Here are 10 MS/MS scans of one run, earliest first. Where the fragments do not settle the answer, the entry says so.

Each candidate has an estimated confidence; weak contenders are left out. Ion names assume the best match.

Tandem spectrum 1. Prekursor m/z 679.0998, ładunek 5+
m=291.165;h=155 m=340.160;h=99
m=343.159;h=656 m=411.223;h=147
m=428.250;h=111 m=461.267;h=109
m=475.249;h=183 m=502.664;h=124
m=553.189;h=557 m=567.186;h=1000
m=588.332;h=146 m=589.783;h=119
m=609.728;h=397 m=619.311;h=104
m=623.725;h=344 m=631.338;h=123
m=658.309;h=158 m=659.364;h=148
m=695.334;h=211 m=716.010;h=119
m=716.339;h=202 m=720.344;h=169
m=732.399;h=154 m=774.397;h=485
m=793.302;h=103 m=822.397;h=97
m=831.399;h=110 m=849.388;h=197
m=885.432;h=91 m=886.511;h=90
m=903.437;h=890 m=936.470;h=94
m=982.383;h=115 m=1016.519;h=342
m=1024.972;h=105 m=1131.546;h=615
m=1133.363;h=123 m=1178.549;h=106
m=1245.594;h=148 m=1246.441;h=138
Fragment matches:
* 291.165 = y3+ +GSK
* 461.267 = y5+ +GL
* 695.334 = y7+ +SM[Oxidation]
* 903.437 = y9+ +AH
* 1178.549 = y11+ +FQ
* 589.783 = y11++
* 658.309 = y12++ +H
* 822.397 = y15++ +TNL
* 1024.972 = y19++
* 716.010 = y20+++ +P
* 1133.363 = b10+
* 1246.441 = b11+ +I
* 631.338 = y7-CH4SO+
* 885.432 = y9-H2O+
* 340.160 = int. PGGQ
* 716.339 = y20+++ isotope
Peptide call: SGNSDVYENEIPGGQYTNLHFQAHSM[Oxidation]GLGSK plus a potassium ion in place of a proton (+37.956 Da), site not determined (toss-up)

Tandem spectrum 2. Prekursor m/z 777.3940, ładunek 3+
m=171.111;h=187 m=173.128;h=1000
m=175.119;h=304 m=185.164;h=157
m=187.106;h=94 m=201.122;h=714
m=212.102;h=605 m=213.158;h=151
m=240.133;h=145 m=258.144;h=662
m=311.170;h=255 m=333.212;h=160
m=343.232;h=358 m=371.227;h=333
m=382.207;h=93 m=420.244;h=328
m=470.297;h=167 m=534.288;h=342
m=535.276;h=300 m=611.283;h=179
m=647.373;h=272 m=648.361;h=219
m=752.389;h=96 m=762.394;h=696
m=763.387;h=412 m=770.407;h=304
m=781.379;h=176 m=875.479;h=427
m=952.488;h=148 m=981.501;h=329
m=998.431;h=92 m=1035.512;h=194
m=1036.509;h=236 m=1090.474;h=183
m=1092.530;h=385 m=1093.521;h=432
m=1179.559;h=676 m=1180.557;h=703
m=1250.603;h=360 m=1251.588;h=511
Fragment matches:
* 333.212 = y3+ +SVK
* 420.244 = y4+ +S
* 534.288 = y5+ +N
* 647.373 = y6+ +I
* 762.394 = y7+ +D
* 875.479 = y8+ +L
* 1035.512 = y9+ +C[Carbamidomethyl]
* 1092.530 = y10+ +G
* 1179.559 = y11+ +S
* 1250.603 = y12+ +A
* 201.122 = b2+ +TV
* 258.144 = b3+ +G
* 371.227 = b4+ +I
* 470.297 = b5+ +V
* 770.407 = b8+ +GN[Deamidated]Q
* 981.501 = b10+ +PN
* 240.133 = b3-H2O+
* 752.389 = b8-H2O+
* 173.128 = a2+
* 343.232 = a4+
* 171.111 = int. GI
* 185.164 = int. IV-CO
* 187.106 = int. SV
* 212.102 = int. PN
* 213.158 = int. IV
* 311.170 = int. PNV
* 382.207 = int. PNVA
* 1036.509 = y9+ isotope
* 1180.557 = y11+ isotope
Peptide call: TVGIVGN[Deamidated]QPNVASGC[Carbamidomethyl]LDINSSVK (long shot); else TVGIVGNQPN[Deamidated]VASGC[Carbamidomethyl]LDINSSVK (long shot); else TVGIVGNQ[Deamidated]PNVASGC[Carbamidomethyl]LDINSSVK (long shot)
The site of the modification is ambiguous.
Source protein: Propionyl-CoA carboxylase beta chain, mitochondrial (Pccb, Q99MN9)
Organism: Mus musculus

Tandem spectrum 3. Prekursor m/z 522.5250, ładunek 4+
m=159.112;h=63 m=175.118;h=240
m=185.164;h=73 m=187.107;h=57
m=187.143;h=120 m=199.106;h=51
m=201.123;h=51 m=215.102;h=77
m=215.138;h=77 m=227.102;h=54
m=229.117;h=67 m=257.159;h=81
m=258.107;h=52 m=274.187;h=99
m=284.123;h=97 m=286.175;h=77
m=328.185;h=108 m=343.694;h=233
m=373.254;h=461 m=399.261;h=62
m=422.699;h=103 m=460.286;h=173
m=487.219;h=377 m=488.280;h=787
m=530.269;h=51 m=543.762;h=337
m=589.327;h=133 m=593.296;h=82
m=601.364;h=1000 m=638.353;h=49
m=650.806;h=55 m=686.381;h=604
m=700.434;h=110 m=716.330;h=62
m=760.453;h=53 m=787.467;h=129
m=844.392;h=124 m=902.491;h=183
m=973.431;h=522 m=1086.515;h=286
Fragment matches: no assignments
Peptide call: none found

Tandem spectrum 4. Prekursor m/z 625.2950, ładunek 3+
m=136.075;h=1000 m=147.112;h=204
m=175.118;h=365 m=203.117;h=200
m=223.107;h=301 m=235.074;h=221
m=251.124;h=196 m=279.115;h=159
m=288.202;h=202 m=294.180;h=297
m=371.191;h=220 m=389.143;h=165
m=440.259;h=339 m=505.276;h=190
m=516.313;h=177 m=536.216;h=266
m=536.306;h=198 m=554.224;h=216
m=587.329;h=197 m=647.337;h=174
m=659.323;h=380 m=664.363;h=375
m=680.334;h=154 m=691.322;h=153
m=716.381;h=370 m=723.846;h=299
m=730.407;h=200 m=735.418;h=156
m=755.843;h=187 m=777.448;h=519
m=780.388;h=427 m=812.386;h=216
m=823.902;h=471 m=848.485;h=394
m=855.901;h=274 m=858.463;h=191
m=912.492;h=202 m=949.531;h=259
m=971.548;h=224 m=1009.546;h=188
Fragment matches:
* 175.118 = y1+ +R
* 516.313 = y4+ +ELV
* 680.334 = y11++
* 755.843 = y12++ +E[Cation:Na]
* 812.386 = y13++ +L
* 855.901 = y14++ +S
* 723.846 = y12-CH4SO++
* 780.388 = y13-CH4SO++
* 823.902 = y14-CH4SO++
* 223.107 = a2+
* 371.191 = int. GLAE
* 136.075 = immonium Y
Peptide call: YSLEYYM[Oxidation]GLAEELVR with a sodium ion in place of a proton (+21.982 Da); the site is not settled (very likely)

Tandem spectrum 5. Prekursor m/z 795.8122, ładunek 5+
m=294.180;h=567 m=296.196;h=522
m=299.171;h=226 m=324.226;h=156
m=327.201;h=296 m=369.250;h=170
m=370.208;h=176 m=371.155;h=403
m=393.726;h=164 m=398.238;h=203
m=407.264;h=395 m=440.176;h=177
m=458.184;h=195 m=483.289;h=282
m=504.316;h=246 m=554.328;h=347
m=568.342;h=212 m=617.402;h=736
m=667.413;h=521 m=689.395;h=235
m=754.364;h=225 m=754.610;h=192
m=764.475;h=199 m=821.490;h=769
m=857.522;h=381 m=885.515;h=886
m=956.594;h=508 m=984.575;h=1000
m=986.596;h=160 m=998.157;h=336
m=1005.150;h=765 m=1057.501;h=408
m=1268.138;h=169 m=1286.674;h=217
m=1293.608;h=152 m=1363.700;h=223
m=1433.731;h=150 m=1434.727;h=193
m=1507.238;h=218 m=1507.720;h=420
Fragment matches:
* 294.180 = y2+ +FK
* 407.264 = y3+ +I
* 617.402 = y5+ +PI
* 821.490 = y7+ +GF
* 1286.674 = y11+
* 1433.731 = y12+ +F
* 1507.238 = y27++
* 1005.150 = y27+++
* 369.250 = b4+
* 568.342 = b7+ +AAG
* 667.413 = b8+ +V
* 764.475 = b9+ +P
* 296.196 = int. VPV
* 299.171 = int. AAGV
* 324.226 = int. PII
* 327.201 = int. AIAA
* 371.155 = int. PGTD
* 458.184 = int. PGTDS
* 1434.727 = y12+ isotope
Peptide call: AIAIAAGVPVVPGTDSPISSLHEAHEFSNTYGFPIIFK and a sodium ion in place of a proton (+21.982 Da), position not fixed by the fragments (toss-up)

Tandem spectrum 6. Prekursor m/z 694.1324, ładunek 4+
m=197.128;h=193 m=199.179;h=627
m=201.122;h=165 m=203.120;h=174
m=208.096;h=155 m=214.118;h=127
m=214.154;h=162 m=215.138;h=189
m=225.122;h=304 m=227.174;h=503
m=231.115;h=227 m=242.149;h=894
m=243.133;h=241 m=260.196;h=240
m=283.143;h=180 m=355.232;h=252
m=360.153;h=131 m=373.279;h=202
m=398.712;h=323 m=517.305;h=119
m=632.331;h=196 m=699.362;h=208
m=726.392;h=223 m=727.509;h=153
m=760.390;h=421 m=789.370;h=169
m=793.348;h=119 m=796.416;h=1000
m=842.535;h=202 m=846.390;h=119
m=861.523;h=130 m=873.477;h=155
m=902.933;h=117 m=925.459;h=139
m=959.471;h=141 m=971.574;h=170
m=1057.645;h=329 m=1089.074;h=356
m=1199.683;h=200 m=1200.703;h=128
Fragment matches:
* 260.196 = y2+ +IK
* 373.279 = y3+ +L
* 727.509 = y6+ +LQI
* 842.535 = y7+ +D
* 971.574 = y8+ +E
* 1199.683 = y10+ +DL
* 1089.074 = y18++
* 726.392 = y18+++
* 242.149 = b2+ +LQ
* 355.232 = b3+ +L
* 225.122 = b2-NH3+
* 214.154 = a2+
* 360.153 = int. PFD
* 793.348 = int. PFDKW[Trp->Kynurenin]D
Peptide call: LQLLEPFDKW[Trp->Kynurenin]DGKDLEDLQILIK (long shot)

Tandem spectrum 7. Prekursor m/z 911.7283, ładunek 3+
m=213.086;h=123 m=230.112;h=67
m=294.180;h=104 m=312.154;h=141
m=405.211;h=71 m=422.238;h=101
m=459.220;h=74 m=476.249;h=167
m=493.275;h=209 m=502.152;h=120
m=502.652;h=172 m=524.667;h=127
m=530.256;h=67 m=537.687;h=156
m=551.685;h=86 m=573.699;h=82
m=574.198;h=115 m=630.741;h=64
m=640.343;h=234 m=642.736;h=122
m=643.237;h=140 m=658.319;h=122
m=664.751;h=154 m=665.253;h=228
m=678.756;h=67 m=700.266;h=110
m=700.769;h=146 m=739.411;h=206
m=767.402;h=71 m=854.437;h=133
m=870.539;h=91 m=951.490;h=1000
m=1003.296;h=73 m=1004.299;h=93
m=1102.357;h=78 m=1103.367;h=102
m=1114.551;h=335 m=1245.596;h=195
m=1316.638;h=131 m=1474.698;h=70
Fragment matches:
* 294.180 = y2+ +FK
* 422.238 = y3+ +Q
* 493.275 = y4+ +A
* 640.343 = y5+ +F
* 739.411 = y6+ +V
* 854.437 = y7+ +D
* 951.490 = y8+ +P
* 476.249 = y8++
* 1114.551 = y9+ +Y
* 1245.596 = y10+ +M
* 1316.638 = y11+ +A
* 1474.698 = y13+ +SA
* 573.699 = b10++
* 405.211 = y3-NH3+
* 664.751 = b12-H2O++
* 700.266 = b13-H2O++
* 213.086 = int. PD
* 230.112 = int. SAA
* 312.154 = int. PDV
* 459.220 = int. PDVF
* 530.256 = int. PDVFA
* 658.319 = int. PDVFAQ
* 574.198 = b10++ isotope
* 665.253 = b12-H2O++ isotope
* 700.769 = b13-H2O++ isotope
Peptide call: HGEEVTPEDVLSAAMYPDVFAQFK plus an iron(III) ion in place of three protons (+52.911 Da), site not determined (very likely)

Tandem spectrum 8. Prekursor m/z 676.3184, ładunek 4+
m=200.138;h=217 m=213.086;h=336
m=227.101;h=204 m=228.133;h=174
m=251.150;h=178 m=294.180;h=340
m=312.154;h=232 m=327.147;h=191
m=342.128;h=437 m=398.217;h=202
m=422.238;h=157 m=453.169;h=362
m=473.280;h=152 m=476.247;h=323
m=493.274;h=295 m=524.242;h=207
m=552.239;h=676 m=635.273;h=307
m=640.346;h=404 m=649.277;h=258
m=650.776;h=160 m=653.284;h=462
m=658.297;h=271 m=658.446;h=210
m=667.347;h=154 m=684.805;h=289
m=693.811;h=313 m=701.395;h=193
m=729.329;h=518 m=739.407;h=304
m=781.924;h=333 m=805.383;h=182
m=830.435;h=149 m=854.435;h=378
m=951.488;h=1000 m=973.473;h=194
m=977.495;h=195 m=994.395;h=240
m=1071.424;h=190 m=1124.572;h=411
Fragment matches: no assignments
Peptide call: no peptide assigned

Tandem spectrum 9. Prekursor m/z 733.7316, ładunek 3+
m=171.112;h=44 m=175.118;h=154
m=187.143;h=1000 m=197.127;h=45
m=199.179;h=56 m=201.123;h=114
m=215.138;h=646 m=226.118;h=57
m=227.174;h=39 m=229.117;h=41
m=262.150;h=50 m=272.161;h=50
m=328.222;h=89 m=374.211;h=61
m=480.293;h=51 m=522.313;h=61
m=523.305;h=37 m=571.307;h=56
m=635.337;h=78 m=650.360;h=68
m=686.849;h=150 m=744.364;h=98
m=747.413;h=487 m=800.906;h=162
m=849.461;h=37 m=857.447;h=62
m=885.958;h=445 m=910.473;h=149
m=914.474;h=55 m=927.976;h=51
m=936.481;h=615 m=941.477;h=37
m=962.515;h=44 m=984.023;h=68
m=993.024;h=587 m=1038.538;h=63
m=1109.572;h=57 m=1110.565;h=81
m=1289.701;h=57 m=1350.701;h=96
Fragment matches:
* 175.118 = y1+ +R
* 262.150 = y2+ +S
* 650.360 = y5+ +QFI
* 747.413 = y6+ +P
* 374.211 = y6++
* 910.473 = y7+ +Y
* 1038.538 = y8+ +Q
* 1109.572 = y9+ +A
* 1350.701 = y11+ +LQ
* 744.364 = y12++ +D[Cation:Na]
* 800.906 = y13++ +L
* 857.447 = y14++ +L
* 885.958 = y15++ +G
* 936.481 = y16++ +T
* 993.024 = y17++ +L
* 215.138 = b2+ +TL
* 328.222 = b3+ +L
* 849.461 = b8+
* 1289.701 = b12+
* 927.976 = y16-NH3++
* 984.023 = y17-H2O++
* 197.127 = b2-H2O+
* 187.143 = a2+
* 171.112 = int. GL
* 199.179 = int. LL-CO
* 201.123 = int. IS
* 226.118 = int. PQ
* 227.174 = int. LL
* 272.161 = int. LTG
Peptide call: TLLTGLLDLQAQYPQFISR with a sodium ion in place of a proton (+21.982 Da); the site is not settled (very likely)
Source protein: 4-aminobutyrate aminotransferase, mitochondrial (Abat, P61922)
Organism: Mus musculus

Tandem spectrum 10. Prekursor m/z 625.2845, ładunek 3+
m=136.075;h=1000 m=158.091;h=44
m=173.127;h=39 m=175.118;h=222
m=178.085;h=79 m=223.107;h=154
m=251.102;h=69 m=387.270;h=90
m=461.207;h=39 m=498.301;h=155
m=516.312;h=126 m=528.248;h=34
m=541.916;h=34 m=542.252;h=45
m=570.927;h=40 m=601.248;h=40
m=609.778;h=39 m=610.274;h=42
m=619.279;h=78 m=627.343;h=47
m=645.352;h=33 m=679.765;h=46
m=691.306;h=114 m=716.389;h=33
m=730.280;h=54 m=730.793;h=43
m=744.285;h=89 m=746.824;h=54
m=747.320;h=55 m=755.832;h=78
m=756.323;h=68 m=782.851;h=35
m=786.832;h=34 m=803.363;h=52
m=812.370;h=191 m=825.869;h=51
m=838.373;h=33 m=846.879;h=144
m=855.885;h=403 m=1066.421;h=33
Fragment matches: no assignments
Peptide call: unassigned

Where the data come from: This sample is of Mus musculus origin. The sample: treatment: proximity labeling with Lamp1 bait. Digested with trypsin. Fragment spectra were generated by HCD and measured on Q Exactive.